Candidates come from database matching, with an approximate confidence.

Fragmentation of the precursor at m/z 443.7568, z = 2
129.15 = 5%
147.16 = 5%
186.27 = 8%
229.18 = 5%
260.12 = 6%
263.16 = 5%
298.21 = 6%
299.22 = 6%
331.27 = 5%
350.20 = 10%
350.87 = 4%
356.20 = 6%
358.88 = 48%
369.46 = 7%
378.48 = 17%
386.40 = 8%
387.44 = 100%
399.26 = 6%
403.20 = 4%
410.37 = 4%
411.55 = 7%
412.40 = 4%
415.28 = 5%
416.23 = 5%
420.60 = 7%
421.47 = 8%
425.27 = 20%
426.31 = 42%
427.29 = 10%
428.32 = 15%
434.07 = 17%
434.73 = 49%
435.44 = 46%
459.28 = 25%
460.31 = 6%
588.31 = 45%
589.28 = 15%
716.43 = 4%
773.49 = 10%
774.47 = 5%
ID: IGKEGRNL
Confidence: 0.99
Other possibilities: none found
Modified residues: none
Theoretical neutral mass: 885.5032 Da
Error: -4.7 ppm
Share of listed intensity explained: 57%
Cleavages seen: 4 of 7
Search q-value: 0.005
Neutral mass: 885.499 Da
Ion assignments: 459.28 (y4), 588.31 (y5), 716.43 (y6), 358.88 (y6 2+), 773.49 (y7), 387.44 (y7 2+), 428.32 (b4), 229.18 (y2-NH3), 410.37 (b4-H2O), 378.48 (b7 2+ or y7-H2O 2+), 434.73 (prec-H2O 2+), 460.31 (y4 13C), 589.28 (y5 13C), 774.47 (y7 13C)

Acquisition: The biological material was derived from Homo sapiens. The study asks how phosphorylation controls the stability of the RNA-binding protein CELF1 during epithelial-to-mesenchymal transition of breast epithelial cells. GFP-tagged CELF1 was expressed in MCF-10A cells treated with TGF-beta and the proteasome inhibitor MG-132, pulled down with GFP-trap, gel-purified and digested separately with trypsin or chymotrypsin to map post-translational modification sites. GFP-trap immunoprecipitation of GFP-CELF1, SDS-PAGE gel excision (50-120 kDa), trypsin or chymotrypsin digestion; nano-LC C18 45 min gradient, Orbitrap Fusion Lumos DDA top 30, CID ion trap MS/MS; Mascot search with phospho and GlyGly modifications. Enzyme used for proteolysis: chymotrypsin. Instrument: Orbitrap Fusion Lumos (fragmentation by CID). Fragment masses are of low resolution, good to about 0.5 m/z.